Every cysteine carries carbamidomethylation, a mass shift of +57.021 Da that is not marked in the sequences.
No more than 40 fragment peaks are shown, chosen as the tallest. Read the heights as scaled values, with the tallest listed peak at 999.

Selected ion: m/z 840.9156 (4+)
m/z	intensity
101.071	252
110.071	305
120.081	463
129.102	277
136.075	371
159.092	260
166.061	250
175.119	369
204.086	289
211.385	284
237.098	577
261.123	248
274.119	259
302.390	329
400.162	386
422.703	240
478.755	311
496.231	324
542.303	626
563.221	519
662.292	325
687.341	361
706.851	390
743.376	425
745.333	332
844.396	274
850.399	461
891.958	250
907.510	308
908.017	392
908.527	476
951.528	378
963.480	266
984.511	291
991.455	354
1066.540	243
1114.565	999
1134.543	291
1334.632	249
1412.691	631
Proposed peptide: [Formyl]-HAYYVTVEAAPYWLQKPQSHLYGPGETAR
Assignment confidence: low
Precursor neutral mass: 3359.633 Da
Explained peaks: y1 = 175.119, y7 = 687.341, y8 = 850.399, y9 = 963.480, y13 = 1412.691, y13^2 = 706.851, y17^2 = 984.511, y19^2 = 1114.565, y19^3 = 743.376, b1 = 166.061, b2 = 237.098, b3 = 400.162, b4 = 563.221, b5 = 662.292, b8 = 991.455, b8^2 = 496.231, b6-18 = 745.333, b7-18 = 844.396, b7-18^2 = 422.703, int PY = 261.123, immonium Q = 101.071, immonium H = 110.071, immonium Y = 136.075, immonium W = 159.092

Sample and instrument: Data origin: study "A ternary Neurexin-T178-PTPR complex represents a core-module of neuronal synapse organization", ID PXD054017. The study covers Mus musculus and Rattus norvegicus. Sample details: material: brain membrane fraction; treatment: none (input membranes); method: Q Exactive HF-X, HCD top25. Proteolytic enzyme: trypsin. Fragmentation | HCD.